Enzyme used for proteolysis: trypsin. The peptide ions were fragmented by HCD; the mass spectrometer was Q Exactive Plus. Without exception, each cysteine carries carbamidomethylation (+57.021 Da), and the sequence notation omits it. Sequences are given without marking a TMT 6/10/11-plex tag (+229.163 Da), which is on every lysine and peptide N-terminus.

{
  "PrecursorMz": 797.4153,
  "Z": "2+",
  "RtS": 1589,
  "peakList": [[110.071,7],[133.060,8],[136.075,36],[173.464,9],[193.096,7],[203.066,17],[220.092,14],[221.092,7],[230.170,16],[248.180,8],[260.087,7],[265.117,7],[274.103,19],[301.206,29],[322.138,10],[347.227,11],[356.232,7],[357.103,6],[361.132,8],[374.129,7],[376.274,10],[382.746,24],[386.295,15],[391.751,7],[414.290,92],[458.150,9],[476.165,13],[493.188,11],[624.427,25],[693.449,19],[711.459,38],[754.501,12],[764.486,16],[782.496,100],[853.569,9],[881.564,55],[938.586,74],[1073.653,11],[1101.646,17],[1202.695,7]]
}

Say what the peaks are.
133.060 (y1 +N), 220.092 (y2 +S), 493.188 (y5 +TGD), 301.206 (b1 +A), 414.290 (b2 +I), 624.427 (b4 +PL), 711.459 (b5 +S), 782.496 (b6 +A), 881.564 (b7 +V), 938.586 (b8 +G), 1101.646 (b9 +Y), 1202.695 (b10 +T), 203.066 (y2-17), 374.129 (y4-18), 476.165 (y5-17), 693.449 (b5-18), 764.486 (b6-18), 386.295 (a2), 754.501 (a6), 853.569 (a7), 1073.653 (a9), 193.096 (int(GY-28)), 221.092 (int(GY)), 260.087 (int(GDS)), 265.117 (int(YT)), 274.103 (int(TGD)), 322.138 (int(GYT)), 361.132 (int(TGDS)), 136.075 (imm(Y)), 230.170 (intact tag)

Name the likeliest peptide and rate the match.
AIPLSAVGYTGDSN (confidence 0.99)

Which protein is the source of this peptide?
Glucoamylase (CTHT_0002240, G0RZA2, Chaetomium thermophilum), residues 598 to 611.

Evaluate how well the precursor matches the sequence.
The calculated m/z is 797.4197, so the error is -5.5 ppm.

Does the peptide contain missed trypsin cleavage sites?
No.